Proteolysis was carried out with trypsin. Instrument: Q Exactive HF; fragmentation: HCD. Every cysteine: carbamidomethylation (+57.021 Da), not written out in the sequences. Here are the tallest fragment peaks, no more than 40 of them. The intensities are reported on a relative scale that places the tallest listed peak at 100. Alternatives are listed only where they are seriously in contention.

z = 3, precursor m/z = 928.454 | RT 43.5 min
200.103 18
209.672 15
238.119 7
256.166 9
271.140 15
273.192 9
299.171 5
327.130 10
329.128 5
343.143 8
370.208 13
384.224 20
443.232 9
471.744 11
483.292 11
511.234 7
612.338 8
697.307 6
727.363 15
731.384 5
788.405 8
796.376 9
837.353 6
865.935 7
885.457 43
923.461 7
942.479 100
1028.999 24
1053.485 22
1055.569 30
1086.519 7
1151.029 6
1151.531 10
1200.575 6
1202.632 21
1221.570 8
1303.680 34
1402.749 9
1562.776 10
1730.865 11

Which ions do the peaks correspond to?
y7 731.38 | y8 +G 788.41 | y9 +P 885.46 | y9^2 443.23 | y10 +G 942.48 | y10^2 471.74 | y11 +I 1055.57 | y12 +F 1202.63 | y13 +T 1303.68 | y14 +V 1402.75 | y15 +C 1562.78 | y17 +PA 1730.87 | y17^2 865.94 | y20^2 +PDN 1029.00 | y21^2 +D 1086.52 | y22^2 +E 1151.03 | y23^2 +V 1200.58 | b3 +IAA 256.17 | b4 +Q 384.22 | b5 +V 483.29 | b6 +E 612.34 | b7 +D 727.36 | b10 +PDN 1053.49 | b12 +PA 1221.57 | int. AQ 200.10 | int. AAQ 271.14 | int. AQV 299.17 | int. PDN 327.13 | int. PAC 329.13 | int. AAQV 370.21 | y22^2 iso1 1151.53

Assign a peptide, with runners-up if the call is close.
IAAQVEDPDNPACVTFIGPGGAGHYVK - 99%

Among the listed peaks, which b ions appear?
b3, b4, b5, b6, b7, b10 and b12.

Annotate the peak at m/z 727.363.
The annotation at m/z 727.363 is b7, which stands for the first 7 residues (IAAQVED), charge 1+.